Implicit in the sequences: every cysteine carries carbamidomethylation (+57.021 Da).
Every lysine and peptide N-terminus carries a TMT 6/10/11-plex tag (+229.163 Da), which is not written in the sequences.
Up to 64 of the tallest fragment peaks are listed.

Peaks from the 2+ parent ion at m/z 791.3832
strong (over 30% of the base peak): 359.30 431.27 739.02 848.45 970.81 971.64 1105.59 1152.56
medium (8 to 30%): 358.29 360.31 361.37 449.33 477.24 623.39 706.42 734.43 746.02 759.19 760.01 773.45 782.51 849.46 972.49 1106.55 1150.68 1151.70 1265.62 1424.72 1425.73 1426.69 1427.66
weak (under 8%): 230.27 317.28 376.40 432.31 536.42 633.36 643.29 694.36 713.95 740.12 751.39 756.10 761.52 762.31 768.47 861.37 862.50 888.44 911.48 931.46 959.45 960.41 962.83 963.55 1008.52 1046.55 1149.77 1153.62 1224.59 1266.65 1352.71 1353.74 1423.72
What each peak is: 317.28: b1; 358.29: y1-H2O; 359.30: y1-NH3; 360.31: y1-NH3 isotope; 376.40: y1; 449.33: a2; 477.24: b2; 536.42: y2; 623.39: y3; 633.36: y9^2+; 694.36: y4; 706.42: a4; 734.43: b4 or y5-NH3; 751.39: y5; 782.51: precursor-H2O^2+; 848.45: y6; 849.46: y6 isotope; 888.44: b6; 931.46: a7; 959.45: b7; 960.41: b7 isotope; 1008.52: y7; 1046.55: b8; 1105.59: y8; 1106.55: y8 isotope; 1265.62: y9; 1266.65: y9 isotope
Top candidate: SCPCPGASCK, high, 99%
Molecular formula: C58[13C]8H110N16[15N]2O20S3
Calculated monoisotopic mass: 1580.7515 Da
Precursor error: +0.2 ppm
Bonds covered: 9 of 9
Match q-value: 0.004
Stretches of unproven order: none

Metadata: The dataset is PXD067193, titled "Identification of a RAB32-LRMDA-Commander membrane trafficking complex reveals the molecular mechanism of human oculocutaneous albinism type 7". Material from Homo sapiens was analysed. Proteolysis: trypsin. Fragmentation mode: CID. Fragments were measured at unit resolution, so match them within 0.5 m/z.